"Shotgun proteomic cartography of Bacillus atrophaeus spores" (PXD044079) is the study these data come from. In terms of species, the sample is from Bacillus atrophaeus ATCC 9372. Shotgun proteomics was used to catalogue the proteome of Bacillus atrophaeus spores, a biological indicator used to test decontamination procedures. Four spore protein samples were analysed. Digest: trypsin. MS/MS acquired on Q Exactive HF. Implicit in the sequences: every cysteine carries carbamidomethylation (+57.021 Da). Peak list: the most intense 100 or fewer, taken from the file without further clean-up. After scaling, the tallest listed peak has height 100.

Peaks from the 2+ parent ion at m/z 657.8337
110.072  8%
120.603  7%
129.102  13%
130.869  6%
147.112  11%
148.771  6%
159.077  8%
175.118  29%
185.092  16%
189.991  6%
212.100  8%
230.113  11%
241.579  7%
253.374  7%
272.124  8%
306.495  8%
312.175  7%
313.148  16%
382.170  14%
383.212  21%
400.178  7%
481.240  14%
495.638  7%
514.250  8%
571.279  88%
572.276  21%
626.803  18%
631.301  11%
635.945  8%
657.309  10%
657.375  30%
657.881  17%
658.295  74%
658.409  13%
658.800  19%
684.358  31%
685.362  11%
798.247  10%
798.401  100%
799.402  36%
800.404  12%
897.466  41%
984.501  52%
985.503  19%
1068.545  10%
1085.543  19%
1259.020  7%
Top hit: AGTTSVNIGMAHR 99%
Mods: none; Molecular formula: C53H91N19O18S; Theoretical neutral mass: 1313.6510 Da; Precursor mass error: +1.4 ppm; Matched intensity: 60%; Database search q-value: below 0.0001; From protein: 2-oxoglutarate dehydrogenase E1 component (sucA, A0ABM5LXN8); Protein's organism: Bacillus atrophaeus; Observed mass: 1313.653 Da
Fragment ions:
| m/z | ion |
|---|---|
| 110.072 | Imm-H |
| 159.077 | int(GT) |
| 175.118 | y1+ |
| 212.100 | b3-H2O+ |
| 230.113 | b3+ |
| 312.175 | y2+ |
| 313.148 | b4-H2O+ |
| 383.212 | y3+ |
| 400.178 | b5-H2O+ |
| 514.250 | y4+ |
| 571.279 | y5+ |
| 631.301 | b7+ |
| 684.358 | y6+ |
| 685.362 | y6+ 13C |
| 798.401 | y7+ |
| 799.402 | y7+ 13C |
| 800.404 | y7+ 13C2 |
| 897.466 | y8+ |
| 984.501 | y9+ |
| 985.503 | y9+ 13C |
| 1085.543 | y10+ |